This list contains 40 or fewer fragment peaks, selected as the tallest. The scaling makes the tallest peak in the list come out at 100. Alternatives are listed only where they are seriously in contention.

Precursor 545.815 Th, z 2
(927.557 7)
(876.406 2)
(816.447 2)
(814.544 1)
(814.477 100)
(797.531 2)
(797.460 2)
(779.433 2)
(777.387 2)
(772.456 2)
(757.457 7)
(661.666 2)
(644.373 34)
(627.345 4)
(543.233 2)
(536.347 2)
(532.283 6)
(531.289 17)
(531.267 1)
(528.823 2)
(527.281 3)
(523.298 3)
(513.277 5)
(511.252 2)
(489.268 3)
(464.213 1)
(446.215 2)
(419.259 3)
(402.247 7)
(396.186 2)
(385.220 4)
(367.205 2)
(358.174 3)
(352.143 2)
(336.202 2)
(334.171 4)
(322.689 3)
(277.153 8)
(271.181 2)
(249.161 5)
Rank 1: YLGLLENLR [99%]
PTMs: none
Backbone bonds with an ion: 6 of 8
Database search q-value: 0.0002
Measured neutral mass: 1089.615 Da
Order not shown by the fragments: N7-R9
Peak assignments: 814.477: y7; 644.373: y5; 531.289: y4; 277.153: b2; 927.557: y8; 402.247: y3; 757.457: y6; 249.161: a2; 513.277: y4-H2O; 627.345: y5-NH3; 334.171: b3; 385.220: y3-NH3; 322.689: y5^2; 797.460: y7-NH3; 271.181: y2-NH3

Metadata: The sample derives from Homo sapiens. Recorded for this sample: strain: FreeStyle 293-F; material: cells; treatment: glucagon (1-29); dose: 1 µM; time: 10 min. The peptides come from proteins digested with trypsin.